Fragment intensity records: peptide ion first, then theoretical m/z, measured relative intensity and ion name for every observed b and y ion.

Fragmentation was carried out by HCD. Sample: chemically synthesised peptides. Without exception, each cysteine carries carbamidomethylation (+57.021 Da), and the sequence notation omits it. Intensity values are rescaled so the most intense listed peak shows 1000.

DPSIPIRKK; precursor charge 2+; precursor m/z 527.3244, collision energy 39
{147.1128, 50} <y1>,
{213.0870, 120} <b2>,
{275.2078, 10} <y2>,
{300.1190, 250} <b3>,
{321.2265, 50} <y5^2>,
{431.3089, 20} <y3>,
{469.8109, 30} <y8^2>,
{544.3929, 30} <y4>,
{641.4457, 1000} <y5>,
{754.5298, 100} <y6>,
{841.5618, 180} <y7>

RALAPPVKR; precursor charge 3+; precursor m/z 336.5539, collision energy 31
{175.1190, 180} <y1>,
{228.1455, 70} <b2>,
{250.1712, 60} <y4^2>,
{255.1634, 20} <b5^2>,
{298.6976, 160} <y5^2>,
{303.2139, 80} <y2>,
{341.2296, 290} <b3>,
{402.2823, 140} <y3>,
{412.2667, 1000} <b4>,
{499.3351, 800} <y4>,
{509.3195, 10} <b5>,
{596.3879, 100} <y5>

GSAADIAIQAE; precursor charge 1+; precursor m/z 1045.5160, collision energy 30
{287.1350, 190} <b4>,
{347.1561, 140} <y3>,
{402.1619, 540} <b5>,
{515.2460, 400} <b6>,
{586.2831, 1000} <b7>,
{699.3672, 270} <b8>

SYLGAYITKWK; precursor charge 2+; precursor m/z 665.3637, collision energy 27
{147.1128, 90} <y1>,
{251.1026, 950} <b2>,
{333.1921, 130} <y2>,
{364.1867, 160} <b3>,
{419.7447, 10} <y6^2>,
{421.2082, 70} <b4>,
{455.2633, 30} <y7^2>,
{461.2871, 80} <y3>,
{483.7740, 160} <y8^2>,
{492.2453, 90} <b5>,
{540.3160, 810} <y9^2>,
{562.3348, 200} <y4>,
{621.8477, 110} <y10^2>,
{655.3086, 60} <b6>,
{675.4188, 210} <y5>,
{768.3926, 20} <b7>,
{838.4822, 380} <y6>,
{869.4404, 20} <b8>,
{909.5193, 180} <y7>,
{966.5407, 1000} <y8>,
{997.5353, 20} <b9>,
{1079.6248, 490} <y9>,
{1183.6146, 50} <b10>

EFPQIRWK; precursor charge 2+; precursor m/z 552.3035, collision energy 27
{147.1128, 10} <y1>,
{277.1183, 70} <b2>,
{333.1921, 10} <y2>,
{414.2480, 1000} <y6^2>,
{487.7822, 90} <y7^2>,
{489.2932, 40} <y3>,
{602.3773, 50} <y4>,
{730.4359, 40} <y5>,
{827.4886, 310} <y6>

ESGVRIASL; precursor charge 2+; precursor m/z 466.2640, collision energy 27
{132.1019, 651} <y1>,
{217.0819, 93} <b2>,
{219.1339, 1000} <y2>,
{274.1034, 12} <b3>,
{290.1711, 58} <y3>,
{357.2007, 23} <b7^2>,
{358.2267, 12} <y7^2>,
{400.7167, 12} <b8^2>,
{401.7427, 23} <y8^2>,
{403.2551, 23} <y4>,
{529.2729, 35} <b5>,
{559.3562, 314} <y5>,
{642.3569, 47} <b6>,
{658.4246, 58} <y6>,
{713.3940, 314} <b7>,
{715.4461, 570} <y7>,
{800.4261, 267} <b8>,
{802.4781, 174} <y8>

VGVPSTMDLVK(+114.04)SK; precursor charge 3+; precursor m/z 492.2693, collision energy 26
{147.1128, 20} <y1>,
{157.0972, 80} <b2>,
{234.1448, 80} <y2>,
{256.1656, 100} <b3>,
{288.1792, 40} <y4^2>,
{344.7213, 30} <y5^2>,
{353.2183, 20} <b4>,
{402.2347, 20} <y6^2>,
{440.2504, 20} <b5>,
{467.7549, 20} <y7^2>,
{476.2827, 350} <y3>,
{541.2980, 80} <b6>,
{561.7948, 10} <y9^2>,
{575.3511, 300} <y4>,
{610.3212, 1000} <y10^2>,
{659.8554, 60} <y11^2>,
{672.3385, 20} <b7>,
{688.4352, 100} <y5>,
{787.3655, 140} <b8>,
{803.4622, 200} <y6>,
{900.4495, 60} <b9>,
{934.5026, 50} <y7>,
{1035.5503, 40} <y8>,
{1122.5823, 40} <y9>,
{1219.6351, 10} <y10>

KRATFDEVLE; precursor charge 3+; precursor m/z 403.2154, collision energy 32
{148.0604, 970} <y1>,
{261.1445, 120} <y2>,
{285.2033, 30} <b2>,
{302.6819, 20} <b5^2>,
{356.2405, 10} <b3>,
{360.1954, 240} <b6^2>,
{424.7167, 220} <b7^2>,
{457.2881, 40} <b4>,
{474.2509, 70} <b8^2>,
{604.3566, 90} <b5>,
{719.3835, 510} <b6>,
{848.4261, 1000} <b7>,
{947.4945, 170} <b8>